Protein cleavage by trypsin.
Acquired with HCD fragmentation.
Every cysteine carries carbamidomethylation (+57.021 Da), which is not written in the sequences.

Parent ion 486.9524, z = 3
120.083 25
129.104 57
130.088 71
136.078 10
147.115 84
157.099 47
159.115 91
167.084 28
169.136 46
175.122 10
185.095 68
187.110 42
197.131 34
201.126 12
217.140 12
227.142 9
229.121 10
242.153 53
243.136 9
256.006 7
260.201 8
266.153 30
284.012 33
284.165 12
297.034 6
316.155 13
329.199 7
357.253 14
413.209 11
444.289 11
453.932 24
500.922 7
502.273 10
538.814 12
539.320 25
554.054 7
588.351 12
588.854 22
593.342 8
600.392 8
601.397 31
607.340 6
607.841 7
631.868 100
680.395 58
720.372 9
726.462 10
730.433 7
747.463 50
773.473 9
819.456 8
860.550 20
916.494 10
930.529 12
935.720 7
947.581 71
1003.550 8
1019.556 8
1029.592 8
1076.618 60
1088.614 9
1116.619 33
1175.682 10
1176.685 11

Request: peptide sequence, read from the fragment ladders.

The neutral mass is 1457.835 Da for the 3+ precursor at m/z 486.9524.

Series: y; read from: C-terminus; start: water plus a proton (19.018):
y1 147.115: +128.097 = K
y2 260.201: +113.086 = L/I
y3 357.253: +97.052 = P
y4 444.289: +87.036 = S
y5 600.392: +156.103 = R
y6 747.463: +147.071 = F
y7 860.550: +113.087 = L/I
y8 947.581: +87.031 = S
y9 1076.618: +129.037 = E
The last y ion falls 382.22 short of MH+, which corresponds to a gap, left open

The b-ion series, read from the N-terminus, with a start of 1.007 (one proton):
b2 197.131: +196.124 = a gap that fits P + V (order open)
b3 284.165: +87.034 = S

The complement of y 1076.618 lies 99.07 from b 284.165: V

The steps fix <gap 196.124>SVESLFRSPLK, where a mass stands for residues that they leave open. Each L may be isoleucine.

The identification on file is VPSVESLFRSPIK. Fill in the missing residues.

The gap of 196.124 is VP, calculated 196.121.
Its calculated mass is 1457.824 Da, and the precursor gives 1457.835.

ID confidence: very high
Assigned peaks: y11^2 (631.868), int SV-CO (159.115), y1 (147.115), y8 (947.581), y1-NH3 (130.088), int PS (185.095), y9 (1076.618), y12^2 (680.395), y1-H2O (129.104), y6 (747.463), int PS-CO (157.099), a2 (169.136), int SV (187.110), b2 (197.131), b3-H2O (266.153), int PS-H2O (167.084), immonium F (120.083), y12^3 (453.932), y7 (860.550), y3 (357.253), int SVE (316.155), int SL (201.126), b3 (284.165), y10^2 (588.351), y9^2 (538.814), y4 (444.289), int PSVE (413.209), int VE (229.121), y2 (260.201), y5 (600.392), y6-NH3 (730.433)